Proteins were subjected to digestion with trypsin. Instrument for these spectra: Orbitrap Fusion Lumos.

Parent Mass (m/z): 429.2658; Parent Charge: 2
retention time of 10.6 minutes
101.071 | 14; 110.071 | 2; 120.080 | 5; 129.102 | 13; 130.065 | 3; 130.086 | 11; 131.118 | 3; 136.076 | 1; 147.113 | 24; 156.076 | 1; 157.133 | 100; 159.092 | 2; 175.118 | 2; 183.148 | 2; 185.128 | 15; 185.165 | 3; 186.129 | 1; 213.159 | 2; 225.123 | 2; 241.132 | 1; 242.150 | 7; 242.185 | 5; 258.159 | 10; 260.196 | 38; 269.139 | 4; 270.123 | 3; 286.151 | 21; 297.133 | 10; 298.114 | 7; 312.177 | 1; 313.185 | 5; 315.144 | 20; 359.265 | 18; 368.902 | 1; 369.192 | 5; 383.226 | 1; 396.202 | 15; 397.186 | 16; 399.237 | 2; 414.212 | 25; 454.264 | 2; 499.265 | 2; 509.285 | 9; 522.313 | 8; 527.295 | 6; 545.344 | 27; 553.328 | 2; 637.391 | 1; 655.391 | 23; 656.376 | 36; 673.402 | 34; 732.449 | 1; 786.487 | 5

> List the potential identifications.
1. ALQWVLK (0.99)

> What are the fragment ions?
147.113 is y1 +K; 260.196 is y2 +L; 359.265 is y3 +V; 545.344 is y4 +W; 673.402 is y5 +Q; 786.487 is y6 +L; 185.128 is b2 +AL; 313.185 is b3 +Q; 499.265 is b4 +W; 129.102 is y1-18; 130.086 is y1-17; 242.185 is y2-18; 656.376 is y5-17; 157.133 is a2; 185.165 is internal-VL-28; 213.159 is internal-VL; 242.150 is internal-LQ; 315.144 is internal-QW; 399.237 is internal-WVL; 414.212 is internal-QWV; 527.295 is internal-LQWV; 101.071 is immonium Q; 159.092 is immonium W; 186.129 is b2+i

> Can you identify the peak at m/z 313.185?
At m/z 313.185 the ion is b3, which denotes the first 3 residues (ALQ), charge 1+.